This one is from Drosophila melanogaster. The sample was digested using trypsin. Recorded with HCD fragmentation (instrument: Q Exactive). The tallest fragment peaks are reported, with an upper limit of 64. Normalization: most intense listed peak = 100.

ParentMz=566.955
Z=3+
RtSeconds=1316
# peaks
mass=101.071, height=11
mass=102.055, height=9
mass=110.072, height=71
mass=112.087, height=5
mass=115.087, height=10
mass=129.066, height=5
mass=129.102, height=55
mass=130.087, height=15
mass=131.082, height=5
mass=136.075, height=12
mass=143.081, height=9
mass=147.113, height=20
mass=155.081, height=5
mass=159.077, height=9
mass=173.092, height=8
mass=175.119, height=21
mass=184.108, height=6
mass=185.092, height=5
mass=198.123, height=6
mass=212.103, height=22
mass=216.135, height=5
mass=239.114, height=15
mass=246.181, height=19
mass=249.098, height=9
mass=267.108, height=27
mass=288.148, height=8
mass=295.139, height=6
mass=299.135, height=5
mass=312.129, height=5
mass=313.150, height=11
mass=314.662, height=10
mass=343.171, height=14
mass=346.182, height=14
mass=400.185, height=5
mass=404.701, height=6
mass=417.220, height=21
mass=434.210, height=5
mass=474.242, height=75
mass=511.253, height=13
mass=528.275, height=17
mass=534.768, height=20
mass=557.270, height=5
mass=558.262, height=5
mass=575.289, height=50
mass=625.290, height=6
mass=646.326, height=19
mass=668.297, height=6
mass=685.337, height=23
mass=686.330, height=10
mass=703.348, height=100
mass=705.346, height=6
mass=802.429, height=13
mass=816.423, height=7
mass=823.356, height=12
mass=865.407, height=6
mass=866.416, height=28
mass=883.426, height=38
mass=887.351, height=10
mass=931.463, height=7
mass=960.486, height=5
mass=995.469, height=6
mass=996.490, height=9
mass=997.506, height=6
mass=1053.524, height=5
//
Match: KSPTNPNSGIGATGAGNR
Conf.: near certain
Modifications: none
Molecular formula: C68H115N25O26
Calculated monoisotopic mass: 1697.8445 Da
Bond coverage: 11 of 17
Order not fixed by the main ion series: K1-S2, P3-N5, P6-N7, S8-G9, G16-N17
Peak assignments:
101.07: int(GA-CO)
112.09: imm R-NH3
129.07: int(GA)
131.08: int(TG-CO)
155.08: int(AT-H2O)
159.08: int(TG)
173.09: int(AT)
175.12: y1
184.11: int(NP-CO)
185.09: int(SP)
198.12: b2-H2O
212.10: int(NP)
216.14: b2
288.15: y6^2
295.14: int(PTN-H2O)
299.14: int(PNS)
313.15: int(PTN)
314.66: y7-H2O^2
343.17: y8-H2O^2
346.18: y3
400.19: int(SPTN)
404.70: b8-H2O^2
417.22: y4
474.24: y5
511.25: b5-NH3
528.28: b5
558.26: y6-NH3
575.29: y6
646.33: y7
685.34: y8-H2O
703.35: y8
883.43: b9
960.49: y11
1053.52: b11